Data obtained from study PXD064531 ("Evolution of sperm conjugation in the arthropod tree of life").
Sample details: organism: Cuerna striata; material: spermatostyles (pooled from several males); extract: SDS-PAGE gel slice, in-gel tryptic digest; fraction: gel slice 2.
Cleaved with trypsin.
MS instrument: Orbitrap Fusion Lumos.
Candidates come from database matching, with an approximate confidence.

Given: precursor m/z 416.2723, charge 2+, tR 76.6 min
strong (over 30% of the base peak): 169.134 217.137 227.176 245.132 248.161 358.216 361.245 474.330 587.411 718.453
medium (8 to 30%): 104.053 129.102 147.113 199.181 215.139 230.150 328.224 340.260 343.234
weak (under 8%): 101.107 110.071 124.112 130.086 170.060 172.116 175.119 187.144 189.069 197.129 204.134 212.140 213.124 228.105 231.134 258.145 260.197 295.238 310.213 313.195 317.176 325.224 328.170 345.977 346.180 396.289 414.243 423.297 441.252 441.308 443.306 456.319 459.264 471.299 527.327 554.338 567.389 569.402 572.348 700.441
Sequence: IMLLLTK, probability 0.99
Chemical formula: C39H74N8O9S; Explained intensity: 82%; Bonds covered: 6 of 6; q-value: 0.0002; Source protein: EF-hand domain-containing protein (g.40044, A0A1B6FWI5); Location: 153-159
Annotation:
a2: 217.137
y2: 248.161
y5: 587.411
b2: 245.132
y3: 361.245
y6: 718.453
b3: 358.216
int LL: 227.176
y4: 474.330
int LL-CO: 199.181
y1: 147.113
y1-H2O: 129.102
y2-H2O: 230.150
int LLL: 340.260
int LT: 215.139
int LLT: 328.224
y3-H2O: 343.234
immonium M: 104.053
y1-NH3: 130.086
int LLLT: 441.308
y5-H2O: 569.402
b4: 471.299
int LLT-H2O: 310.213
y4-H2O: 456.319
y6-H2O: 700.441
a4: 443.306
int LT-CO: 187.144
int LT-H2O: 197.129
y2-NH3: 231.134
immonium K: 101.107